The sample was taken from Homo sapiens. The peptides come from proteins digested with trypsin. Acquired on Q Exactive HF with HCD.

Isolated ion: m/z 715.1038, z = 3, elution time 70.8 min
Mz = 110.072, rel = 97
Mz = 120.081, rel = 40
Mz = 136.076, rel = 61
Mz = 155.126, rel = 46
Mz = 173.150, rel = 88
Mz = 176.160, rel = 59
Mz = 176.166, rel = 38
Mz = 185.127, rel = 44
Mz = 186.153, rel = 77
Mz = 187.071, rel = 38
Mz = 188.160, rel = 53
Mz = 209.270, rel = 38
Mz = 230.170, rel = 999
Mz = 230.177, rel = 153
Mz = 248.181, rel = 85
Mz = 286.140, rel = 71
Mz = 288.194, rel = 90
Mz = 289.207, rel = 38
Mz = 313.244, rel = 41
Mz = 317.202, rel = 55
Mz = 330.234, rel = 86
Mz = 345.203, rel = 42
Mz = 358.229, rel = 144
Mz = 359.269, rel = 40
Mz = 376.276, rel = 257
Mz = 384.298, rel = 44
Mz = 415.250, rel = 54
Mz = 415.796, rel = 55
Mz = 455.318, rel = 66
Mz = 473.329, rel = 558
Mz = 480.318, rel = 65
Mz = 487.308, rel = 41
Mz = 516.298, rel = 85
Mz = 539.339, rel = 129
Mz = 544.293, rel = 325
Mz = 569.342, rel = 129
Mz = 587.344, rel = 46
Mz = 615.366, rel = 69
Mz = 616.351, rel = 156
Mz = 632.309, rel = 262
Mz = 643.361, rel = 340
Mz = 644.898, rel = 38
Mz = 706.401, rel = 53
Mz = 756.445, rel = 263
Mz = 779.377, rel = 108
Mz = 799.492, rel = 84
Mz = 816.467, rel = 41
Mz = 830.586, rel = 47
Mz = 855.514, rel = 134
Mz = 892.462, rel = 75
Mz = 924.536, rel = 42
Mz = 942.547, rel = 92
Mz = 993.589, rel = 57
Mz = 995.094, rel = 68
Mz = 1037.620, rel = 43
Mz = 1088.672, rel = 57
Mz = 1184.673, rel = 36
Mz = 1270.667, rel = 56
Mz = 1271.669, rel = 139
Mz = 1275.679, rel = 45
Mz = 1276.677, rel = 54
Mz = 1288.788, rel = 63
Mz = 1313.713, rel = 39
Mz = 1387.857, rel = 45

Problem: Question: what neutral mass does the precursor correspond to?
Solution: M = (m/z − 1.00728) × 3 = 2142.290 Da.

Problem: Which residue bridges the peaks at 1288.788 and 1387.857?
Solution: The residue matching the gap of 99.069 is valine (V), residue mass 99.068.

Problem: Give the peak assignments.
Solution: 187.071 is internal GE, 230.170 is cleaved tag, 286.140 is internal GEV, 330.234 is a1, 358.229 is b1, 376.276 is y1, 415.250 is b2, 415.796 is y3^2+, 455.318 is y2-H2O, 473.329 is y2, 480.318 is y4^2+, 487.308 is internal EK[+229.1629], 516.298 is a3, 544.293 is b3, 615.366 is a4, 616.351 is internal EEK[+229.1629], 643.361 is b4, 644.898 is y7^2+, 756.445 is b5, 830.586 is y3, 855.514 is b6, 924.536 is b7-H2O, 942.547 is b7, 1037.620 is b8-H2O, 1088.672 is y5, 1184.673 is b9, 1288.788 is y7, 1313.713 is b10, 1387.857 is y8

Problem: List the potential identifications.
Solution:
1) [+229.1629]-QGEVIVSIEEK[+229.1629]PK[+229.1629]	very strong

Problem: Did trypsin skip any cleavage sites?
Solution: Count: 0.

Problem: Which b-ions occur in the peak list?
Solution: b1, b2, b3, b4, b5, b6, b7, b9 and b10.

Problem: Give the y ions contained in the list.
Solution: y1, y2, y3, y4, y5, y7 and y8.

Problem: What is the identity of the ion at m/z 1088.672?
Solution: m/z 1088.672 represents y5, namely the last 5 residues (EEKPK), charge 1+.